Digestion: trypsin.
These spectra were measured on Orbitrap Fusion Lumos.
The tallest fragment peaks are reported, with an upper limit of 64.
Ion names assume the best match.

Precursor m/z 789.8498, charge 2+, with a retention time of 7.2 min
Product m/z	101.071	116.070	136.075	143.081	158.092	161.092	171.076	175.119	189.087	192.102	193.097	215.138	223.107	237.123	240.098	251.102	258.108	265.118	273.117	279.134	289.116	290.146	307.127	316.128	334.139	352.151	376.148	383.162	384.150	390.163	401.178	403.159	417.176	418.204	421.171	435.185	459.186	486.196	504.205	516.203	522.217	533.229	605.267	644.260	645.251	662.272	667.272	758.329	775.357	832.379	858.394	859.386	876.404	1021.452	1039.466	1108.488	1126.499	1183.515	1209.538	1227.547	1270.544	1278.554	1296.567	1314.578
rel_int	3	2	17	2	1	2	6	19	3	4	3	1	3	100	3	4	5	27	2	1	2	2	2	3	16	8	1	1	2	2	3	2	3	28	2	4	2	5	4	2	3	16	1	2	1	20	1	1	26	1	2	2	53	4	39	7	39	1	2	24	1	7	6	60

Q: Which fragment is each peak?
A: 101.071 imm Q, 136.075 imm Y, 158.092 y1-17, 161.092 internal ST-28, 171.076 internal ST-18, 175.119 y1, 189.087 internal ST, 215.138 internal TL, 223.107 internal YS-28, 237.123 a2, 251.102 internal YS, 265.118 b2, 273.117 y2-17, 290.146 y2, 334.139 b3-18, 352.151 b3, 401.178 y3-17, 418.204 y3, 435.185 b4-18, 516.203 y4-17, 522.217 b5-18, 533.229 y4, 605.267 y10-18(2+), 644.260 y5-18, 645.251 y5-17, 662.272 y5, 758.329 y6-17, 775.357 y6, 858.394 y7-18, 876.404 y7, 1021.452 y8-18, 1039.466 y8, 1108.488 y9-18, 1126.499 y9, 1209.538 y10-18, 1227.547 y10, 1296.567 y11-18, 1314.578 y11

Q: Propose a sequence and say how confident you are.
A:
1) TYSTSYTLEDQDR: very high

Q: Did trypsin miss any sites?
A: Count: 0.

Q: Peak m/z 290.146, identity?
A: Identity of m/z 290.146: y2 - the last 2 residues (DR), charge 1+.